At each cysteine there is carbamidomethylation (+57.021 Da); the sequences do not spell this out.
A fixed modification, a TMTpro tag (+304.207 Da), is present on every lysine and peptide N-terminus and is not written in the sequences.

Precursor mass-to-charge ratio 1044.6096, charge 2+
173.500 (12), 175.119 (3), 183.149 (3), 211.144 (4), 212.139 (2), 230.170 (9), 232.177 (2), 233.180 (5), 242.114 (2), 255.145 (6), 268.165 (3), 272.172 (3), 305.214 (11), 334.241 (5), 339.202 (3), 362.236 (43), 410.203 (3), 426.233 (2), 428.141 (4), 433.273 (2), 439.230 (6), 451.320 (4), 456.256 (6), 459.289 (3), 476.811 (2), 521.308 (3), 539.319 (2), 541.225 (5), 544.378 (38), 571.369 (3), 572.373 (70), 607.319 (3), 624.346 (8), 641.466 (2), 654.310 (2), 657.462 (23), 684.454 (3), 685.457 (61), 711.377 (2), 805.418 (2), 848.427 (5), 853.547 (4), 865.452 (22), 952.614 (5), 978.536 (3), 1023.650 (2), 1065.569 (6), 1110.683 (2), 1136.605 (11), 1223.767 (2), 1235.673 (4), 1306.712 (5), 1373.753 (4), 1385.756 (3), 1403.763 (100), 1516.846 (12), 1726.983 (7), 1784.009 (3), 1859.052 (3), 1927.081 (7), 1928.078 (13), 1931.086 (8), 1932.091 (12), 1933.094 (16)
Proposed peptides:
* GPIIPAVASLPGSPAPSPR	firm
Modified residues: only the fixed ones | Calculated monoisotopic mass: 2087.2064 Da | Intensity explained: 80% | Bonds covered: 15 of 18 | Order taken from the database: P11-G12, P14-A15, P16-S17
Interpreted peaks: 175.119: y1 +R | 272.172: y2 +P | 456.256: y4 +PS | 624.346: y6 +PA | 711.377: y7 +S | 865.452: y9 +PG | 978.536: y10 +L | 1065.569: y11 +S | 1136.605: y12 +A | 1235.673: y13 +V | 1306.712: y14 +A | 1403.763: y15 +P | 1516.846: y16 +I | 1726.983: y18 +PI | 362.236: b1 +G | 459.289: b2 +P | 572.373: b3 +I | 685.457: b4 +I | 853.547: b6 +PA | 952.614: b7 +V | 1023.650: b8 +A | 1110.683: b9 +S | 1223.767: b10 +L | 255.145: y2-NH3 | 439.230: y4-NH3 | 607.319: y6-NH3 | 848.427: y9-NH3 | 1385.756: y15-H2O | 334.241: a1 | 544.378: a3 | 657.462: a4 | 183.149: int. PI-CO | 211.144: int. PI | 242.114: int. PGS | 268.165: int. PAV | 339.202: int. PAVA | 410.203: int. PGSPA | 426.233: int. PAVAS | 539.319: int. PAVASL | 305.214: whole tag

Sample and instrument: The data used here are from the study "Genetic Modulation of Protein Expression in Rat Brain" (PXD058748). Species of origin: Rattus norvegicus. Sample details: material: whole brain. Proteolytic enzyme: trypsin. The mass spectrometer used was Orbitrap Fusion, with HCD as the fragmentation method.